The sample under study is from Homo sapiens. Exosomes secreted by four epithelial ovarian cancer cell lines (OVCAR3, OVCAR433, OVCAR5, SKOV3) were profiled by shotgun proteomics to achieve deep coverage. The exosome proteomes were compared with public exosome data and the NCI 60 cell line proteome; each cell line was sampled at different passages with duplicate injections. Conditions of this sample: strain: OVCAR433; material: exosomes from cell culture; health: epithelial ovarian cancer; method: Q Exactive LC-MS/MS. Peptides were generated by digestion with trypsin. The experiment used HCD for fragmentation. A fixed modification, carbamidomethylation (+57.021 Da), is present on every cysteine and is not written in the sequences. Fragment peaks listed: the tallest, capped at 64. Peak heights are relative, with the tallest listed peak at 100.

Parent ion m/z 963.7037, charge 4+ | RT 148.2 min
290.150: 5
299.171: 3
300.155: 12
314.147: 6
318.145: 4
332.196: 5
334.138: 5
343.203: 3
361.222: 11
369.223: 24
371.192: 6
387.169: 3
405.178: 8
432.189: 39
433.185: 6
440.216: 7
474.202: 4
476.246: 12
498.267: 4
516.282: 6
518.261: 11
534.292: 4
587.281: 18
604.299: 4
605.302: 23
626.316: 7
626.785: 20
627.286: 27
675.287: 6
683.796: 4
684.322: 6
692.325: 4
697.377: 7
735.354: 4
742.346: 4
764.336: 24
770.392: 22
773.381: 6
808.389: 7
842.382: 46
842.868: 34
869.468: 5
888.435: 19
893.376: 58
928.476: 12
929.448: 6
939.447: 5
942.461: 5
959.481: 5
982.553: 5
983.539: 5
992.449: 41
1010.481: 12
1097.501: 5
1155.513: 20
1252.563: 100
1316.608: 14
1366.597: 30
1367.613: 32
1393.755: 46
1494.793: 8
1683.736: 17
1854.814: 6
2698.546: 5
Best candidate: IADAFSPASVDNQLNAQLAAGNPGYNPYVECQDSVR
Probability: 0.99
Formula: C165H251N47O58S
Calculated mass: 3850.7857 Da
Error: +0.0 ppm
Bond coverage: 18 of 35
Protein match: Lipolysis-stimulated lipoprotein receptor (LSR, Q86X29)
Neutral mass: 3850.786 Da
Order taken from the database: I1-D3, P7-A8, S9-V10, D11-Q13, L14-A20, G21-N22, P23-Y25, S34-R36
Explained peaks: y3 at 361.22; y4 at 476.25; y5 at 604.30; y6 at 764.34; y7 at 893.38; y8 at 992.45; y9 at 1155.51; y10 at 1252.56; y10^2 at 626.79; y11 at 1366.60; y11^2 at 683.80; y14 at 1683.74; y14^2 at 842.38; y16 at 1854.81; b3 at 300.16; b4 at 371.19; b5 at 518.26; b6 at 605.30; b8 at 773.38; b10 at 959.48; b13 at 1316.61; y3-18 at 343.20; y11-17^2 at 675.29; b6-18 at 587.28; int LNA at 299.17; int NAQ at 314.15; int PGY at 318.15; int DAF at 334.14; int ADAF at 405.18; int NPGY at 432.19; y10^2 isotope at 627.29